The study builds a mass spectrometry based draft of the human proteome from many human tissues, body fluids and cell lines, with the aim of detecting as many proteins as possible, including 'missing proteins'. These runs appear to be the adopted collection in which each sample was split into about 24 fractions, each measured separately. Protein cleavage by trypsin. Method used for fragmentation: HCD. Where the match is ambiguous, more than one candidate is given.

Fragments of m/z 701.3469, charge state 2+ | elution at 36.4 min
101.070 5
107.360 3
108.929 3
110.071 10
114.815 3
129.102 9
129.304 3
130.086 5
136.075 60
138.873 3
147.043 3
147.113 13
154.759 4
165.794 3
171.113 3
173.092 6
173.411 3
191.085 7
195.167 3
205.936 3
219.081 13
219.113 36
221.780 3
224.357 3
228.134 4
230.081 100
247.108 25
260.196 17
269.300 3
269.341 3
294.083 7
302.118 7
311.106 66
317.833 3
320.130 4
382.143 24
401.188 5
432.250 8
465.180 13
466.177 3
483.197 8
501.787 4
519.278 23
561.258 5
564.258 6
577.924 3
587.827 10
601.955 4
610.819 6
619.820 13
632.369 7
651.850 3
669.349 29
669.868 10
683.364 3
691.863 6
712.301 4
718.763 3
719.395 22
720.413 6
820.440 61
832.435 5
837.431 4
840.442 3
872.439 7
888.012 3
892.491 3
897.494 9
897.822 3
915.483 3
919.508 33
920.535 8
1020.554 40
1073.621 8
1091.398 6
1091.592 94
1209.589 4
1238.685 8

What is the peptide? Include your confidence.
1) YM(+15.99)ATVTSISGDLK | firm, 99%

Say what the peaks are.
1091.59 y11
311.11 b2
820.44 y8
136.08 immonium Y
1020.55 y10
919.51 y9
669.35 parent-64(2+)
247.11 b2-64
382.14 b3
519.28 y5
719.40 y7
260.20 y2
147.11 y1
219.08 int(M(+15.99)A)
465.18 b4-18
619.82 y12(2+)
129.10 y1-18
432.25 y4
483.20 b4
191.09 int(M(+15.99)A-28)
632.37 y6
302.12 int(M(+15.99)AT-18)
610.82 y12-18(2+)
173.09 int(AT)
130.09 y1-17
320.13 int(M(+15.99)AT)